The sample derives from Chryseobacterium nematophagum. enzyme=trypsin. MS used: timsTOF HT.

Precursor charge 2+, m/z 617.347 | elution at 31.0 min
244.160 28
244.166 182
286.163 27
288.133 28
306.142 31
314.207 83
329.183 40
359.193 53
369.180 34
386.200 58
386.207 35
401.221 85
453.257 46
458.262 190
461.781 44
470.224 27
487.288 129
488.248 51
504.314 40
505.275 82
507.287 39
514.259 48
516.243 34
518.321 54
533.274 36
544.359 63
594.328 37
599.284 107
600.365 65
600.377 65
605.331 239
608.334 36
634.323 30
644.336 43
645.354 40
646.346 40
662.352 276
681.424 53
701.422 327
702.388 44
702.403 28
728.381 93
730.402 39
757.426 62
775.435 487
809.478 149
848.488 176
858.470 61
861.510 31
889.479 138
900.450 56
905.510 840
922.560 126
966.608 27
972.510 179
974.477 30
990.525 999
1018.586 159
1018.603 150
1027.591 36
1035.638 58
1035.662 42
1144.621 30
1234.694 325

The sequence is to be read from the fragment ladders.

Converting the precursor at m/z 617.347 (2+) to neutral mass gives 1232.679 Da.

Reading the y ions from the C-terminus, with water plus a proton (19.018) as the start:
y2 244.166: +225.148 = a gap that could be K + P
y3 359.193: +115.027 = D
y4 487.288: +128.095 = K
y5 600.377: +113.089 = L/I
y6 701.422: +101.045 = T
y7 848.488: +147.066 = F
y8 905.510: +57.022 = G
y9 1018.586: +113.076 = L/I
Delta mass, final y ion to intact peptide (MH+): 215.10 = a gap that could be N + T, or Q + S

b ions in order from the N-terminus, measured from a proton (1.007):
b? 329.183: +328.176 = a gap of unknown composition
b? 386.207: +57.024 = G
b? 533.274: +147.067 = F
b? 634.323: +101.049 = T
b? 990.525: +356.202 = a gap of unknown composition
Last b ion to MH+ minus water: 225.15 = a gap that could be K + P

That gives {215.10}LGFTLKD{225.148}; these steps do not settle the rest. I and L are not distinguished.

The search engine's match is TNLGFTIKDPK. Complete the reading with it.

215.10 Da is TN, whose residues add up to 215.091.
225.148 Da is PK, whose residues add up to 225.148.
The whole peptide comes to 1232.676 Da, against 1232.679 measured.

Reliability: 99%
Peak labels: {"990.525": "b9", "905.510": "y8", "701.422": "y6", "458.262": "int. TIKD", "244.166": "y2", "972.510": "b9-H2O", "848.488": "y7", "1018.586": "y9", "487.288": "y4", "505.275": "a5", "600.377": "y5", "858.470": "b8-NH3", "359.193": "y3", "453.257": "y8²⁺", "329.183": "b3", "608.334": "parent-H2O²⁺", "533.274": "b5", "386.207": "b4", "369.180": "b4-NH3", "516.243": "b5-NH3", "634.323": "b6"}